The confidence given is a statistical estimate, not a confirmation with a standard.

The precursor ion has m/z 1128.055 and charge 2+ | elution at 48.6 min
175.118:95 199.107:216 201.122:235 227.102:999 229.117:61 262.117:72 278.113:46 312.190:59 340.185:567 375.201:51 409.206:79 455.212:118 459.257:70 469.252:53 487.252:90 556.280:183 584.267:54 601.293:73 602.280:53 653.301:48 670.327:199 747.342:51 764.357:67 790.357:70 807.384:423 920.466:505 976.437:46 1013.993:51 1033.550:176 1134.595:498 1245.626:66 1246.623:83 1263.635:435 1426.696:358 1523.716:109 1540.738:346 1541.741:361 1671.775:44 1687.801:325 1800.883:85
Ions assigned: y1 (175.12); y3 (469.25); y4 (556.28); y5 (670.33); y6 (807.38); y7 (920.47); y8 (1033.55); y9 (1134.60); y10 (1263.64); y11 (1426.70); y12 (1540.74); y13 (1687.80); y14 (1800.88); y16++ (1013.99); b2 (229.12); b4 (455.21); y5-NH3 (653.30); y6-NH3 (790.36); y10-H2O (1245.63); y10-NH3 (1246.62); y12-NH3 (1523.72); a2 (201.12); int(PE-CO) (199.11); int(PE) (227.10); int(FN) (262.12); int(NY) (278.11); int(IPE) (340.19); int(LFN) (375.20); int(PELF) (487.25); int(PELFN) (601.29); int(PELFNY) (764.36); y12 13C (1541.74)
Best hit: DIPELFNYETILHNSFFR
Estimated probability: 0.99
Could also be: none in contention
PTMs: none | Formula: C106H151N25O30 | Taxon: Flavobacterium johnsoniae | Residues whose order the peaks leave open: D1-I2, P3-E4

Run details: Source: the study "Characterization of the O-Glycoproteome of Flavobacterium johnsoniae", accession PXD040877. The biological material was derived from Flavobacterium johnsoniae UW101. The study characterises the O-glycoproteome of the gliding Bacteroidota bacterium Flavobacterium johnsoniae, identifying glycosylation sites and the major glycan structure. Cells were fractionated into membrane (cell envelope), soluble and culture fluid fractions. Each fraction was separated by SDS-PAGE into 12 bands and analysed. The sample: strain: UW101; material: soluble fraction; extract: SDS-PAGE gel bands, trypsin digest. The peptides come from proteins digested with trypsin. For these measurements the instrument was Orbitrap Fusion Lumos.